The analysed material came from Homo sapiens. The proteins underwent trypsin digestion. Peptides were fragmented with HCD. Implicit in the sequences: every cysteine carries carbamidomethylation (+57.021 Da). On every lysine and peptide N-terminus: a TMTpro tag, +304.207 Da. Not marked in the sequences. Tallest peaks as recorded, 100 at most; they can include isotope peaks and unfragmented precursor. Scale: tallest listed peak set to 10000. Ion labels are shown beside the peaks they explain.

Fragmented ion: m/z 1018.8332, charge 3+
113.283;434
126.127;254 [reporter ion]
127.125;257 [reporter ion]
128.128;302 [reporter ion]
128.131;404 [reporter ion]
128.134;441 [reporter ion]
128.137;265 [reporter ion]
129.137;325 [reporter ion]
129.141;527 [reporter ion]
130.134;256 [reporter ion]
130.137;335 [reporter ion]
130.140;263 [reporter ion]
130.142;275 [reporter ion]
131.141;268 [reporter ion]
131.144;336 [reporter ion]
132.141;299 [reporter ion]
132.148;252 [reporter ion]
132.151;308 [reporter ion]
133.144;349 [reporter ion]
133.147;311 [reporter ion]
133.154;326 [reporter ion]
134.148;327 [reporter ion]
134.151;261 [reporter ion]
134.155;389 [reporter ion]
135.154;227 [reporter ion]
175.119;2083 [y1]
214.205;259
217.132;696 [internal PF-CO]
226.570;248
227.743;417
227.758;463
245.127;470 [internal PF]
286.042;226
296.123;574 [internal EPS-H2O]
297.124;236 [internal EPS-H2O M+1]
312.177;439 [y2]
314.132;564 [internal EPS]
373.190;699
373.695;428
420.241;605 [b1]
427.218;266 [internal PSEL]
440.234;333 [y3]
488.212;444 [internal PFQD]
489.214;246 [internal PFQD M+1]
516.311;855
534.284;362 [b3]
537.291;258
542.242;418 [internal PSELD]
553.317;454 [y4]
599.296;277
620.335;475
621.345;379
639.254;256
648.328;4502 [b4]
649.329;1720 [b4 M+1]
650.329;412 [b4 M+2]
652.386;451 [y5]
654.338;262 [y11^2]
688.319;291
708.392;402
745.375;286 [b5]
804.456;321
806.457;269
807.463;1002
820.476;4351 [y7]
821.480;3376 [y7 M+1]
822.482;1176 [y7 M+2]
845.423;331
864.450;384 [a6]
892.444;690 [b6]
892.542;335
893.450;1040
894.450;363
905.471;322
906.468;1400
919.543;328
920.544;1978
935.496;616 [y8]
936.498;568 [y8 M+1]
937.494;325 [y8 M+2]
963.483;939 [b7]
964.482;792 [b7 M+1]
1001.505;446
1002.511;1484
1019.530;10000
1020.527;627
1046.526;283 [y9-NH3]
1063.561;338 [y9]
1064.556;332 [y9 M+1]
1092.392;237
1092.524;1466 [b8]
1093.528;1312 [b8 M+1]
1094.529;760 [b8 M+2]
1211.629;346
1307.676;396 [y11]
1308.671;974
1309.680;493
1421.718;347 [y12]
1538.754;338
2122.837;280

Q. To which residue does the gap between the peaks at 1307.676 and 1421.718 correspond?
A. Spacing 114.042 -> asparagine (N), residue mass 114.043.

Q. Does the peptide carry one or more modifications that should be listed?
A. Modifications to report: none.

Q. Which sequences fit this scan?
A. DGGNPFAEPSELDNPFQDPAVIQHR
Match confidence: high

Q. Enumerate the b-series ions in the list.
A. b1, b3, b4, b5, b6, b7 and b8.